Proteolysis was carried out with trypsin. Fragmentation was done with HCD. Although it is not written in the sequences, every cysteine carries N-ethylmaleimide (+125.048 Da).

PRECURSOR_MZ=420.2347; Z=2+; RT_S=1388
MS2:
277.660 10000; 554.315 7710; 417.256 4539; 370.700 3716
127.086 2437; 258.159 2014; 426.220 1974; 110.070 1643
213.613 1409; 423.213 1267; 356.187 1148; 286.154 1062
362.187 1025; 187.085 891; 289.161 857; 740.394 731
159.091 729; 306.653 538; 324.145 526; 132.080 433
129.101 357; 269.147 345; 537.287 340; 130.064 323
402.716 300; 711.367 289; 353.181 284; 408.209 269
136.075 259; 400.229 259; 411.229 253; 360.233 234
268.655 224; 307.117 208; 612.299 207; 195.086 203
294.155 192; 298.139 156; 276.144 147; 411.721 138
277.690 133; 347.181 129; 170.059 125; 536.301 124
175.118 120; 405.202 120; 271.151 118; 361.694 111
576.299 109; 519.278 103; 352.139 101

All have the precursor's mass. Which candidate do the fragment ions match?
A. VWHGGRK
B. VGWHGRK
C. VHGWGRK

Best fit: A
Tally of matched b and y ions: 9 for A, 4 for B and 5 for C.

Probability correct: 99%
Peak identities: imm H at 110.070; y1-H2O at 129.101; imm W at 159.091; int. HG at 195.086; a2 at 258.159; y5-NH3^2 at 269.147; int. GGR at 271.151; y5^2 at 277.660; b2 at 286.154; int. WH at 324.145; b6^2 at 347.181; y3 at 360.233; y6-NH3^2 at 362.187; y6^2 at 370.700; y4-NH3 at 400.229; b3-H2O at 405.202; int. HGGR at 408.209; parent-H2O^2 at 411.229; parent-NH3^2 at 411.721; y4 at 417.256; b3 at 423.213; y5-NH3 at 537.287; y5 at 554.315; y6 at 740.394